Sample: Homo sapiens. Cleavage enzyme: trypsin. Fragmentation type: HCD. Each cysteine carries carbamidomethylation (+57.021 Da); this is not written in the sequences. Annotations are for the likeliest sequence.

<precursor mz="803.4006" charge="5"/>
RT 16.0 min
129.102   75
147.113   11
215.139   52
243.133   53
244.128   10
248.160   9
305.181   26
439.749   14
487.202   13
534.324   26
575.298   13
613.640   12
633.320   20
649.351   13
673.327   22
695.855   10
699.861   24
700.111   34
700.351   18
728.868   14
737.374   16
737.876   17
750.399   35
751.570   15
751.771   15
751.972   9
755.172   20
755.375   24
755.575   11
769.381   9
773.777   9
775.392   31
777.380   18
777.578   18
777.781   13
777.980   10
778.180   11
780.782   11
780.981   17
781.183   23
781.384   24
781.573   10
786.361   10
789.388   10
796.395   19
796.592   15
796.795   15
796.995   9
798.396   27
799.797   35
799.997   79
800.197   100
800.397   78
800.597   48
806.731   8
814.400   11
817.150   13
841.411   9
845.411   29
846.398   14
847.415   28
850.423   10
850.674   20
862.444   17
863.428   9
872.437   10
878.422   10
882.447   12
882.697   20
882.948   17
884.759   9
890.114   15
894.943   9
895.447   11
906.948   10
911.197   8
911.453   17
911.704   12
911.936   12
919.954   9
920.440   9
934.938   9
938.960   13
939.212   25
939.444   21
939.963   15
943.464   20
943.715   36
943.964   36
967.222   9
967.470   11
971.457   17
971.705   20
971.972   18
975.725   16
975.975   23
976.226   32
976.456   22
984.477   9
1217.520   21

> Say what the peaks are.
y1 +K = 147.113, y2 +T = 248.160, y3 +G = 305.181, y5 +TK = 534.324, y6 +D = 649.351, y7 +T = 750.399, y8++ +K = 439.749, y12++ = 633.320, y15++ +SKD = 798.396, y16++ +K = 862.444, y16+++ = 575.298, y17++ +D = 919.954, y17+++ = 613.640, y18++ +E = 984.477, y21+++ +VKE = 775.392, y23+++ +TD = 847.415, y24+++ +K = 890.114, y34^5 = 780.782, b2 +IE = 243.133, b4 +ED = 487.202, b7 +KKE = 872.437, b11++ = 673.327, b12++ +K = 737.374, b14++ +TD = 845.411, b15++ +V = 894.943, b20+++ = 806.731, y1-H2O = 129.102, y15-H2O++ = 789.388, b12-NH3++ = 728.868, a2 = 215.139, prec-H2O^5 = 799.797, prec-NH3^5 = 799.997, b12++ M+1 = 737.876, y34^5 M+1 = 780.981, y34^5 M+2 = 781.183, y34^5 M+3 = 781.384, prec-NH3^5 M+1 = 800.197, prec-NH3^5 M+2 = 800.397, prec-NH3^5 M+3 = 800.597, b15++ M+1 = 895.447

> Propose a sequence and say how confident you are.
IEEDKKETEDKKTDVKEEDKSKDNSGEKTDTKGTK (confidence 99%)